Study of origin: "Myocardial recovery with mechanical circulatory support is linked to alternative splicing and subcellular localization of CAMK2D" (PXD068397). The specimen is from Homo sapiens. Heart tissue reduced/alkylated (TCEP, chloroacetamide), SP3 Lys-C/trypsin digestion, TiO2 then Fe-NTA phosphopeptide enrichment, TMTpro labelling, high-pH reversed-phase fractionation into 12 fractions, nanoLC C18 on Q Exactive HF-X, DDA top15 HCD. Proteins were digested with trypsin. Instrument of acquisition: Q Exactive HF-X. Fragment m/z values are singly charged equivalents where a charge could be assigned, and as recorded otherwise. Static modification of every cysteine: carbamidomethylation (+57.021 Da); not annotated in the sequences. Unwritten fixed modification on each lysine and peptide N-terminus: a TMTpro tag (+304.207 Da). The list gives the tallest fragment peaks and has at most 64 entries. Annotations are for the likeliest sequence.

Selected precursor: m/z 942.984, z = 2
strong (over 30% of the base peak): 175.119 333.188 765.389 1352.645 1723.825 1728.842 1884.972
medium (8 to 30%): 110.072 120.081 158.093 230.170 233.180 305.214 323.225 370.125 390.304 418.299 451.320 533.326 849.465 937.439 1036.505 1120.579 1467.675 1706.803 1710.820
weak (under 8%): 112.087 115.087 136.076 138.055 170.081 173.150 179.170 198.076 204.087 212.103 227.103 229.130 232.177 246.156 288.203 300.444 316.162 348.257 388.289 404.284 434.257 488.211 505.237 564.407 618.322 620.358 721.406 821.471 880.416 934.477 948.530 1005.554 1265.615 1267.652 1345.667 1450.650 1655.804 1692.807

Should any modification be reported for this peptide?
No, none.

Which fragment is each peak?
175.119 (y1 +R) | 246.156 (y2 +A) | 333.188 (y3 +S) | 505.237 (y5 +GD) | 618.322 (y6 +L) | 765.389 (y7 +F) | 880.416 (y8 +D) | 937.439 (y9 +G) | 1036.505 (y10 +V) | 1265.615 (y12 +TQ) | 1352.645 (y13 +S) | 1467.675 (y14 +D) | 418.299 (b1 +L) | 533.326 (b2 +D) | 620.358 (b3 +S) | 721.406 (b4 +T) | 849.465 (b5 +Q) | 948.530 (b6 +V) | 1005.554 (b7 +G) | 1120.579 (b8 +D) | 1267.652 (b9 +F) | 158.093 (y1-NH3) | 229.130 (y2-NH3) | 316.162 (y3-NH3) | 488.211 (y5-NH3) | 1450.650 (y14-NH3) | 390.304 (a1) | 821.471 (a5) | 934.477 (prec-NH3++) | 1884.972 (prec) | 112.087 (imm. R-NH3) | 120.081 (imm. F) | 305.214 (cleaved tag)

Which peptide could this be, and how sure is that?
LDSTQVGDFLGDSAR
Match probability: 99%

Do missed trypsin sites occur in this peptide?
No missed cleavages.

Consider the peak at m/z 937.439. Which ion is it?
That's y9 at m/z 937.439, in other words the last 9 residues (GDFLGDSAR), charge 1+.